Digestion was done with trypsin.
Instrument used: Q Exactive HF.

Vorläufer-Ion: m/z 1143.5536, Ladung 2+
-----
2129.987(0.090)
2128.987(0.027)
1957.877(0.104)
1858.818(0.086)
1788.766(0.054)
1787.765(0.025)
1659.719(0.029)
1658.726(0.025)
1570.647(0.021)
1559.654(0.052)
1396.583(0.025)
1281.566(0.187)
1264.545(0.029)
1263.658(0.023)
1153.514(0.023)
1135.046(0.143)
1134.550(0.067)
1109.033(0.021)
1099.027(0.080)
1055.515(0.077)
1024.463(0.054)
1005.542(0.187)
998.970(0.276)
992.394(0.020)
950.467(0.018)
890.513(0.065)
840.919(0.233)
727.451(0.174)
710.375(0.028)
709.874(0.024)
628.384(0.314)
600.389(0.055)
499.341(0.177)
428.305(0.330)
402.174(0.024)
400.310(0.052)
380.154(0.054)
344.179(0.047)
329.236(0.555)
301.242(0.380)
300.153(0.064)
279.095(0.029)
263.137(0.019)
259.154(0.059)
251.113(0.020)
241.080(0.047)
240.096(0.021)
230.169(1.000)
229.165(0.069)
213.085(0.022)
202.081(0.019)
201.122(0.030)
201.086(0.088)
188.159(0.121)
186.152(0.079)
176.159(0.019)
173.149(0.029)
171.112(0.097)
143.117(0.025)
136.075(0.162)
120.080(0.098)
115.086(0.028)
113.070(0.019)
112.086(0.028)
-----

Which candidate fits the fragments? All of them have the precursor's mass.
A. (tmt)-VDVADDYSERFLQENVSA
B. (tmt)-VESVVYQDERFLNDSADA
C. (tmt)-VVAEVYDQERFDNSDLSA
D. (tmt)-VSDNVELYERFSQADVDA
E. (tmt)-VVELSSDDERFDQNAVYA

C, that is, (tmt)-VVAEVYDQERFDNSDLSA. Matched b and y ions: 4 for A, 3 for B, 21 for C, 3 for D and 5 for E.

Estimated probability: 99%
Marked peaks: 1024.463 (y9), 1153.514 (y10), 1281.566 (y11), 1396.583 (y12), 1559.654 (y13), 1658.726 (y14), 1787.765 (y15), 1858.818 (y16), 1957.877 (y17), 329.236 (b1), 428.305 (b2), 499.341 (b3), 628.384 (b4), 727.451 (b5), 890.513 (b6), 1005.542 (b7), 709.874 (b10^2), 840.919 (b12^2), 998.970 (b15^2), 1055.515 (b16^2), 1099.027 (b17^2), 1264.545 (y11-17), 301.242 (a1), 400.310 (a2), 600.389 (a4), 1134.550 (parent-18^2), 1135.046 (parent-17^2), 143.117 (int(VA-28)), 171.112 (int(VA)), 201.086 (int(AE)), 201.122 (int(LS)), 202.081 (int(NS)), 263.137 (int(VY)), 279.095 (int(YD)), 300.153 (int(VAE)), 112.086 (imm R-17), 120.080 (imm F), 136.075 (imm Y), 230.169 (whole tag), 710.375 (b10^2 M+1), 1659.719 (y14 M+1)